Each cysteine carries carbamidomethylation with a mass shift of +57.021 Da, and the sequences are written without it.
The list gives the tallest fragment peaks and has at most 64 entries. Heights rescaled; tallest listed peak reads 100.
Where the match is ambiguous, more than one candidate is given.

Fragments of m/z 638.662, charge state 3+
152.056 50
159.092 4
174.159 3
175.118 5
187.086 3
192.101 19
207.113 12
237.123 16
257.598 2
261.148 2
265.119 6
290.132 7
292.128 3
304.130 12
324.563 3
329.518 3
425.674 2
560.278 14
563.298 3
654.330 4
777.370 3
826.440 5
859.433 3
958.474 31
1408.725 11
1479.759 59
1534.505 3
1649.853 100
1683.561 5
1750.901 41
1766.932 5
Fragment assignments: 175.118: y1; 654.330: y12 2+; 1408.725: y13; 1479.759: y14; 1649.853: y16; 1750.901: y17; 265.119: b2; 304.130: b3-H2O; 237.123: a2
Leading candidate: YTGIATGFRTTIAEEGAR
Conf.: probable, 90%
Mods: none
Chemical formula: C83H132N24O28
Calculated monoisotopic mass: 1912.9643 Da
Share of listed intensity explained: 58%
Cleavages seen: 6 of 17
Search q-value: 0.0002

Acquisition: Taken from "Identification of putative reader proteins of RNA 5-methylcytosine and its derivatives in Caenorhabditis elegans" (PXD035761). This sample is of Caenorhabditis elegans origin. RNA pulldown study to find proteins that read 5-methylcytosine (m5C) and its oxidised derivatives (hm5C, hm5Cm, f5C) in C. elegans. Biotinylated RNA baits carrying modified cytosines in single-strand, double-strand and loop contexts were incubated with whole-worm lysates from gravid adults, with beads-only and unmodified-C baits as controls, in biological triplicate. Sample conditions: material: whole worm lysate, RNA bait pulldown; time: gravid adult; medium: NGM plates with E. coli HB101. Digestion enzyme: trypsin. Instrument: Q Exactive. Charge deconvolution was applied to those fragments whose charge was readable.